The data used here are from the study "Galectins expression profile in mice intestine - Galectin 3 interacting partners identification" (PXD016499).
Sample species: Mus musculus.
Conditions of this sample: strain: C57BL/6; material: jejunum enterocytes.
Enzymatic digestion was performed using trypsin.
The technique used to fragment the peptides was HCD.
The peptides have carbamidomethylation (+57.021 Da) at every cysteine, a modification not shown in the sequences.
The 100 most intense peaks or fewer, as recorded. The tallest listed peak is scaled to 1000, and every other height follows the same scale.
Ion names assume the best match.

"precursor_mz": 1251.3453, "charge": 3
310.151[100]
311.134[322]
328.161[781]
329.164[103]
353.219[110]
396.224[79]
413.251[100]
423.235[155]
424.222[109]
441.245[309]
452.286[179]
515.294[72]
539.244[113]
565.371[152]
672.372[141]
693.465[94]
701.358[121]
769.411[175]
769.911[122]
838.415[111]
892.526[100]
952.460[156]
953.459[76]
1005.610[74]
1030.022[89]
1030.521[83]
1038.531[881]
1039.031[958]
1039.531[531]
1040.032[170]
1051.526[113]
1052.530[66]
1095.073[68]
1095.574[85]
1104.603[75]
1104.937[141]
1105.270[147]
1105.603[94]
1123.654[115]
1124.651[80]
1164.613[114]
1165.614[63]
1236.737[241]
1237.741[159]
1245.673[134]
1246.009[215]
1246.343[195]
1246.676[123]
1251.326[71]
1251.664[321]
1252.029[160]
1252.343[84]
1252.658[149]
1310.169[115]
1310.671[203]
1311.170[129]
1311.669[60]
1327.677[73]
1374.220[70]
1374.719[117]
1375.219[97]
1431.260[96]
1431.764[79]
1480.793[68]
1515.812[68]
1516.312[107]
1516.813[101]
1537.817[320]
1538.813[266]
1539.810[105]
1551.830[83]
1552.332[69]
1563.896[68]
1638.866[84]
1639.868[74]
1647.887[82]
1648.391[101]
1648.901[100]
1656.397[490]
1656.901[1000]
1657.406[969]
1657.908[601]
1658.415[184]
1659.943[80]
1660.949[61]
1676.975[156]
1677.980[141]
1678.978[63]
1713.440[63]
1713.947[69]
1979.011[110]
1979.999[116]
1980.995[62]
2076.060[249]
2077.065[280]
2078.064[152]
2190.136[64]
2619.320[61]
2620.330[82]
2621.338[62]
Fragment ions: 310.151 = b3-H2O | 311.134 = b3-NH3 | 328.161 = b3 | 329.164 = b3 13C | 353.219 = PLAA internal | 413.251 = a4 | 423.235 = b4-H2O | 424.222 = b4-NH3 | 441.245 = b4 | 452.286 = QIPL internal | 515.294 = y5 | 539.244 = PPNET internal | 565.371 = PLAAVI internal | 701.358 = y7 | 769.411 = y14^2 | 769.911 = y14^2 13C | 838.415 = y8 | 892.526 = b9 | 952.460 = y9 | 953.459 = y9 13C | 1005.610 = b10 | 1030.022 = y19-NH3^2 | 1030.521 = y19-NH3^2 13C | 1038.531 = y19^2 | 1039.031 = y19^2 13C | 1039.531 = y19^2 13C2 | 1040.032 = y19^2 13C3 | 1051.526 = y10 | 1052.530 = y10 13C | 1095.073 = y20^2 | 1095.574 = y20^2 13C | 1164.613 = y11 | 1165.614 = y11 13C | 1245.673 = p-NH3^3 | 1246.009 = p-NH3^3 13C | 1246.343 = p-NH3^3 13C2 | 1246.676 = p-NH3^3 13C3 | 1310.169 = y24^2 | 1310.671 = y24^2 13C | 1311.170 = y24^2 13C2 | 1311.669 = y24^2 13C3 | 1327.677 = y12 | 1374.220 = y25^2 | 1374.719 = y25^2 13C | 1375.219 = y25^2 13C2 | 1515.812 = y28^2 | 1516.312 = y28^2 13C | 1516.813 = y28^2 13C2 | 1537.817 = y14 | 1538.813 = y14 13C | 1539.810 = y14 13C2 | 1563.896 = b15 | 1638.866 = y15 | 1639.868 = y15 13C | 1647.887 = y31-NH3^2 | 1648.391 = y31-NH3^2 13C | 1648.901 = y31-NH3^2 13C2 | 1656.397 = y31^2 | 1656.901 = y31^2 13C | 1657.406 = y31^2 13C2 | 1657.908 = y31^2 13C3 | 1659.943 = b16-NH3 | 1660.949 = b16-NH3 13C | 1676.975 = b16 | 1677.980 = b16 13C | 1678.978 = b16 13C2 | 1979.011 = y18 | 1979.999 = y18 13C | 1980.995 = y18 13C2 | 2076.060 = y19 | 2077.065 = y19 13C | 2078.064 = y19 13C2 | 2619.320 = y24 | 2620.330 = y24 13C | 2621.338 = y24 13C2
Suggested sequence: QAQIPLAAVIKPFADIPPNETPLYLVNHGESGPVR (confidence 99%)
Chemical formula: C172H271N45O49; Monoisotopic mass: 3751.0097 Da; Error: +1.2 ppm; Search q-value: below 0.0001; Source protein: SEC24 homolog D, COPII coat complex component (Sec24d, Q6NXL1); Location: 328-362; Taxon: Mus musculus; Neutral mass: 3751.014 Da; Order not shown by the fragments: Q1-Q3, P5-A7, A8-V9, P12-D15, P18-E20, P22-L23, G29-E30, S31-R35